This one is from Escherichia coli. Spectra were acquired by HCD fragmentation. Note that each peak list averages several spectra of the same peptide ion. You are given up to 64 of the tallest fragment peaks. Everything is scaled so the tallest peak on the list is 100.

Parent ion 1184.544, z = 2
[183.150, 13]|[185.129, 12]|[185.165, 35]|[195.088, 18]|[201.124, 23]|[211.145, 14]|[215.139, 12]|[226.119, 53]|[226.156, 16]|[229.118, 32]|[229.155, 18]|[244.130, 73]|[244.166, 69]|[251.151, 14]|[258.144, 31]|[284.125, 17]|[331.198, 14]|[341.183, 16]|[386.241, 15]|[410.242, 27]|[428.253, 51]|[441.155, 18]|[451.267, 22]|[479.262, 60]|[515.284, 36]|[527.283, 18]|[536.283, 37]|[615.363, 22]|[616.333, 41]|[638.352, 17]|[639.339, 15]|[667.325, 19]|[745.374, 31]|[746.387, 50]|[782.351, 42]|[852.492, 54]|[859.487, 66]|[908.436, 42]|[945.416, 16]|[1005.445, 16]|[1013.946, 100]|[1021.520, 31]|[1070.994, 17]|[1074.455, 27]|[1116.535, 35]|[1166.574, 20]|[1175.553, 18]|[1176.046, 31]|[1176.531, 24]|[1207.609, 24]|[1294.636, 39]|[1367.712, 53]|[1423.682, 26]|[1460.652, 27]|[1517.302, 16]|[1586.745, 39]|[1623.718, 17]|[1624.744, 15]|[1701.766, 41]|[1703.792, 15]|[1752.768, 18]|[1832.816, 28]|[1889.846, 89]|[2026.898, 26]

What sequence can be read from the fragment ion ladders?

Charge 2+ and m/z 1184.544 put the neutral mass of the precursor at 2367.073 Da.

y ions, from the C-terminus, starting at water plus a proton (19.018):
y2 244.166: +225.148 = a gap that could be K + P
y3 331.198: +87.032 = S
y4 428.253: +97.055 = P
y5 515.284: +87.031 = S
y6 616.333: +101.049 = T
y7 745.374: +129.041 = E
y8 908.436: +163.062 = Y
y9 1021.520: +113.084 = L/I
y10 1207.609: +186.089 = W
y11 1294.636: +87.027 = S
y12 1423.682: +129.046 = E
y13 1586.745: +163.063 = Y
y14 1701.766: +115.021 = D
y15 1832.816: +131.050 = M
y16 1889.846: +57.030 = G
y17 2026.898: +137.052 = H
From the final y ion to the whole peptide (MH+): 341.18 = a gap of unknown composition

Take a proton (1.007) as the start and read the b series from the N-terminus:
b2 229.118: +228.111 = a gap that could be D + L/I, or E + V, or M + P
b4 479.262: +250.144 = a gap that could be H + L/I
b5 536.283: +57.021 = G
b6 667.325: +131.042 = M
b7 782.351: +115.026 = D
b8 945.416: +163.065 = Y
b9 1074.455: +129.039 = E
b ion 1460.652: +386.197 = a gap of unknown composition
b ion 1623.718: +163.066 = Y
b ion 1752.768: +129.050 = E

Given the precursor mass, the b ion at 229.118 and the y ion at 2026.898 break bonds that are 113.07 apart: L/I

The steps fix <228.111>LHGMDYESWLYETSPS<225.148>, where a mass stands for residues that they leave open. Read L as L or I.

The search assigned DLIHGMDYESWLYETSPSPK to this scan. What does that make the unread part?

228.111 Da is DL, whose residues add up to 228.111.
225.148 Da is PK, whose residues add up to 225.148.
Calculated mass 2367.073 Da; observed 2367.073 Da.

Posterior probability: 0.99
Fragment matches: 244.166 -> y(2), 331.198 -> y(3), 428.253 -> y(4), 515.284 -> y(5), 616.333 -> y(6), 745.374 -> y(7), 908.436 -> y(8), 1021.520 -> y(9), 1207.609 -> y(10), 1294.636 -> y(11), 1423.682 -> y(12), 1586.745 -> y(13), 1701.766 -> y(14), 1832.816 -> y(15), 1889.846 -> y(16), 2026.898 -> y(17), 1013.946 -> y(17)^2, 229.118 -> b(2), 479.262 -> b(4), 536.283 -> b(5), 667.325 -> b(6), 782.351 -> b(7), 945.416 -> b(8), 1074.455 -> b(9), 1460.652 -> b(12), 1623.718 -> b(13), 1752.768 -> b(14), 226.156 -> y(2)-H2O, 410.242 -> y(4)-H2O, 1005.445 -> y(17)-NH3^2, 201.124 -> a(2), 451.267 -> a(4), 1175.553 -> precursor-H2O^2, 1176.046 -> precursor-NH3^2, 195.088 -> int HG, 251.151 -> int IH, 441.155 -> int HGMD, 1176.531 -> precursor-NH3^2 13C, 1624.744 -> b(13) 13C